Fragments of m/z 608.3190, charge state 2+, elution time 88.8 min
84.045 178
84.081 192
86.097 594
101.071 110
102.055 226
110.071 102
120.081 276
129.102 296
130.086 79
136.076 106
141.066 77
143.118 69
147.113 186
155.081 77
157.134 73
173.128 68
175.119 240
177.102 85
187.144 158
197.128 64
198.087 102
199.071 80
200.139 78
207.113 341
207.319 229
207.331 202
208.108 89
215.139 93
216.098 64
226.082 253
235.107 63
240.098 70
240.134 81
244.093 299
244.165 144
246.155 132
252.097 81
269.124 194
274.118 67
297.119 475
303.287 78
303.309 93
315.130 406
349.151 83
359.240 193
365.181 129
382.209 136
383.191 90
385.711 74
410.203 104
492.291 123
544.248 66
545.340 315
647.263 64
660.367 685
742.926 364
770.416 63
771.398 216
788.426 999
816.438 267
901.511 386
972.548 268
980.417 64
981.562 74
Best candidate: ENALQDSVLAR
Assignment confidence: confident
Modified residues: none
Molecular formula: C50H86N16O19
Calculated monoisotopic mass: 1214.6255 Da
Error: -1.7 ppm
Share of listed intensity explained: 54%
Bond coverage: 8 of 10
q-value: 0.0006
Marked peaks:
- y1, 175.12
- y2, 246.16
- y3, 359.24
- y5, 545.34
- y6, 660.37
- y7, 788.43
- y8, 901.51
- y9, 972.55
- b2, 244.09
- b3, 315.13
- y7-H2O, 770.42
- y7-NH3, 771.40
- y7-H2O²⁺, 385.71
- b2-H2O, 226.08
- b3-H2O, 297.12
- b4-H2O, 410.20
- a1, 102.06
- a2, 216.10
- immonium E-H2O, 84.05
- immonium L/I, 86.10
- immonium Q, 101.07

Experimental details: The sample originates from Mus musculus. Sample conditions: strain: TSGFP trophoblast stem cell line; material: trophoblast stem cells; genotype: Tbl1x-3xFlag overexpression; treatment: PD0325901; dose: 3 µM; extract: anti-FLAG co-immunoprecipitation of nuclear extract, on-bead digest; method: Q Exactive HF. The proteins were cleaved with trypsin. Fragmentation | HCD.